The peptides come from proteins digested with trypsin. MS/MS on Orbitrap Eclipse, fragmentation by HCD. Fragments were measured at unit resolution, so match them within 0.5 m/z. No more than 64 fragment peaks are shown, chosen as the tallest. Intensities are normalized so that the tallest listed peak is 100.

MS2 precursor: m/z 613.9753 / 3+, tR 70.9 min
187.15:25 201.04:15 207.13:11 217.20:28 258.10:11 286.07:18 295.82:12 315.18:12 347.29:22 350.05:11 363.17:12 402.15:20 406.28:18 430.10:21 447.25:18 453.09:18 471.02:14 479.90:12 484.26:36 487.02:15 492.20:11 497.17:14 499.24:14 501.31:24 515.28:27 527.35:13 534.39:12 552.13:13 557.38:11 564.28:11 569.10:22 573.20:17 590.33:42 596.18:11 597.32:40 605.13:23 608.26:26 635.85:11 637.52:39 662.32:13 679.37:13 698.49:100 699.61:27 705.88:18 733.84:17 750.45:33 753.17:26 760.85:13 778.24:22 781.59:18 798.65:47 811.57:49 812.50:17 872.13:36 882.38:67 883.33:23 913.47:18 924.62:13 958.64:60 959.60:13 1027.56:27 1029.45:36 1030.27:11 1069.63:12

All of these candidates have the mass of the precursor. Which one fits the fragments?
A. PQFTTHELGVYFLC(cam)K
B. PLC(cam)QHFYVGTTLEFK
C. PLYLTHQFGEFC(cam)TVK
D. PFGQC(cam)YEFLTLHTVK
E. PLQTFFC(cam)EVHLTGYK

D (PFGQC(cam)YEFLTLHTVK). Totals of matched b and y ions: 2 for A, 5 for B, 5 for C, 17 for D and 1 for E.

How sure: near certain
Fragment matches:
m/z 698.49: y6
m/z 882.38: b7
m/z 958.64: y8
m/z 811.57: y7
m/z 798.65: y13²⁺
m/z 590.33: b5
m/z 597.32: y5
m/z 1029.45: b8
m/z 872.13: y14²⁺
m/z 484.26: y4
m/z 217.20: a2
m/z 699.61: y6+i
m/z 515.28: b8²⁺
m/z 608.26: precursor-H2O³⁺
m/z 883.33: b7+i
m/z 347.29: y3
m/z 406.28: y7²⁺
m/z 705.88: y11²⁺
m/z 812.50: y7+i
m/z 471.02: y8-H2O²⁺ or y11³⁺
m/z 959.60: y8+i
m/z 479.90: y8²⁺
m/z 1030.27: b8+i